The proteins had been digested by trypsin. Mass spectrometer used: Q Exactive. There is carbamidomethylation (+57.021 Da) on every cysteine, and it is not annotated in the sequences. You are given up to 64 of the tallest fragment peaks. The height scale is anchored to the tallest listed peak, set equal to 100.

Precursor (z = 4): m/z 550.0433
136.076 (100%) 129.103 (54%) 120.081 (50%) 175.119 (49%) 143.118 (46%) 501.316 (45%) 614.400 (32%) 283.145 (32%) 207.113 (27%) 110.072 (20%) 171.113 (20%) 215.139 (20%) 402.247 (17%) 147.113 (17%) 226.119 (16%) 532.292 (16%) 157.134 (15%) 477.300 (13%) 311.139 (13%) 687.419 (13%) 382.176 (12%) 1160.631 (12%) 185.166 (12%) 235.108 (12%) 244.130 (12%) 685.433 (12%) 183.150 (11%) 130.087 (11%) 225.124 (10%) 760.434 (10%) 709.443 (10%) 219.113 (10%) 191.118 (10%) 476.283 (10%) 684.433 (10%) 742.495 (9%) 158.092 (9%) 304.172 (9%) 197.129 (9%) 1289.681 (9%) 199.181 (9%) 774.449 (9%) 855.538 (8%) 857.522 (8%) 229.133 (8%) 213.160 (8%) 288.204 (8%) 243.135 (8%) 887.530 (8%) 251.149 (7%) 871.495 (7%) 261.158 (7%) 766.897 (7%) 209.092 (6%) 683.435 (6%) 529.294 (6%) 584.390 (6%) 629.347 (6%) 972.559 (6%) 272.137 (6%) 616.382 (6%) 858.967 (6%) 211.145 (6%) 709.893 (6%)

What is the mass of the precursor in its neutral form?
Applying (m/z − 1.00728) × 4 yields 2196.144 Da.

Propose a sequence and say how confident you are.
VAYFALDKESTDDKIVLNR, high, 99%

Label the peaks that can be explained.
136.076 immonium Y | 120.081 immonium F | 175.119 y1 | 143.118 a2 | 501.316 y4 | 614.400 y5 | 283.145 internal-YF-CO | 207.113 internal-AY-CO | 171.113 b2 | 402.247 y3 | 311.139 internal-YF | 382.176 internal-AYF | 1160.631 y10 | 185.166 internal-IV-CO | 235.108 internal-AY | 244.130 internal-DK | 219.113 internal-FA | 191.118 internal-FA-CO | 742.495 y6 | 158.092 y1-NH3 | 1289.681 y11 | 857.522 y7 | 213.160 internal-IV | 766.897 y13++ | 972.559 y8 | 272.137 y2-NH3 | 858.967 y15++

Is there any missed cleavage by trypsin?
Yes, 2; the enzyme did not cut after K8 and K14.

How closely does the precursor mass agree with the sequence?
The calculated m/z comes out at 550.0429, for an error of +0.7 ppm.

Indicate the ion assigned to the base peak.
That peak, m/z 136.076, is immonium Y: the immonium ion of tyrosine.